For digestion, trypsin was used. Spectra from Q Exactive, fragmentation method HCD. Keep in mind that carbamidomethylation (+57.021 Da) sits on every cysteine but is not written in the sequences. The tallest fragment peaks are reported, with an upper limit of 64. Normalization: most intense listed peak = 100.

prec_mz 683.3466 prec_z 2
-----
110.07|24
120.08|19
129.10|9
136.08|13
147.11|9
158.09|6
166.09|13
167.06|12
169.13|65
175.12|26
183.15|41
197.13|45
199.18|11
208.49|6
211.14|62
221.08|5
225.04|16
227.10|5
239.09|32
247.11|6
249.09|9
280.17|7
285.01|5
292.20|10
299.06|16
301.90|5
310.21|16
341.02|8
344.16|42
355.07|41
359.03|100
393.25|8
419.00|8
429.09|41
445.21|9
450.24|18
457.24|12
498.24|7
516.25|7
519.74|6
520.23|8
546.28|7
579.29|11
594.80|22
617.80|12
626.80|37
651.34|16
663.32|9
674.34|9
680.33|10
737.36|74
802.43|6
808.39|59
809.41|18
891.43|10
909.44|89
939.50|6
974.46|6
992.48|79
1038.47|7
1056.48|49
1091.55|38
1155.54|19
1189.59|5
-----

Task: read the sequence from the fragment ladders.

Given a precursor m/z of 683.3466 and a charge of 2+, the neutral mass equals 1364.679 Da.

We read the y series from the C-terminus, starting from water plus a proton (19.018):
y1 175.12: +156.10 = R
y3 450.24: +275.12 = perhaps F + Q, or K + M(+15.99) (order unknown)
y4 579.29: +129.05 = E
y5 680.33: +101.04 = T
y6 737.36: +57.03 = G
y7 808.39: +71.03 = A
y8 909.44: +101.05 = T
y9 1056.48: +147.04 = M(+15.99)
y10 1155.54: +99.06 = V
Step from the final y ion to the whole peptide (MH+): 210.15 = perhaps L/I + P (order unknown)

b-ion ladder, read starting at the N-terminus, from a single proton (1.007):
b2 211.14: +210.13 = perhaps L/I + P (order unknown)
b3 310.21: +99.07 = V
b4 457.24: +147.03 = M(+15.99)

Sequence with mass gaps: <210.13>VM[Oxidation]TAGTE<275.12>R.

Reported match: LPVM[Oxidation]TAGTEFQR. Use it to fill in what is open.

- LP: calculated 210.137, observed 210.13
- FQ: calculated 275.127, observed 275.12
Whole peptide: calculated 1364.676 Da, measured 1364.679.

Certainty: 99%
Marked peaks: {"y1": 175.12, "y3": 450.24, "y4": 579.29, "y5": 680.33, "y6": 737.36, "y7": 808.39, "y8": 909.44, "y9": 1056.48, "y10": 1155.54, "y11(2+)": 626.80, "b2": 211.14, "b3": 310.21, "b4": 457.24, "y1-NH3": 158.09, "y8-H2O": 891.43, "y9-CH4SO": 992.48, "y9-H2O": 1038.47, "y9-H2O(2+)": 519.74, "y9-NH3(2+)": 520.23, "y10-CH4SO": 1091.55, "y11-CH4SO(2+)": 594.80, "y11-H2O(2+)": 617.80, "b3-H2O": 292.20, "b4-CH4SO": 393.25, "a2": 183.15, "prec-H2O(2+)": 674.34, "int. PV-CO": 169.13, "int. PV": 197.13, "int. VM[Oxidation]": 247.11, "int. M[Oxidation]T": 249.09, "int. PVM[Oxidation]": 344.16, "int. PVM[Oxidation]T": 445.21, "int. PVM[Oxidation]TA": 516.25, "immonium F": 120.08}